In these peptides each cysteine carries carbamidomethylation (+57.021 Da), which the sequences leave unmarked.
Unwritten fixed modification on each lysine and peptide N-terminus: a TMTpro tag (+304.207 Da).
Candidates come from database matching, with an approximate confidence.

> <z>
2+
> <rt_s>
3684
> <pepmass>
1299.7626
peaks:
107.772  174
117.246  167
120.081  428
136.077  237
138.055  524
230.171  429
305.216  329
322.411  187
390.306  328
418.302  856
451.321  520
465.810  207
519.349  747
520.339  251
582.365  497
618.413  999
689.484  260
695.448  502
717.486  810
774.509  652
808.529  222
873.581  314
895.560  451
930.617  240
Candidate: ITVVGVGAVGMACAISILMK (prob. 99%)
Mods: only the fixed ones; Formula: C103[13C]14H206N24[15N]4O30S3; Calculated monoisotopic mass: 2597.4968 Da; Precursor mass error: +5.3 ppm; Matched intensity: 70%; Backbone bonds with an ion: 11 of 19; Order not shown by the fragments: G7-I15
Interpreted peaks:
whole tag	305.216
a1	390.306
b1	418.302
y1	451.321
b2	519.349
y2	582.365
b3	618.413
y3	695.448
b4	717.486
b5	774.509
y4	808.529
b6	873.581
y5	895.560

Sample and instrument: Organism of origin: Mus musculus. Digestion enzyme: trypsin. Which instrument? Orbitrap Fusion Lumos.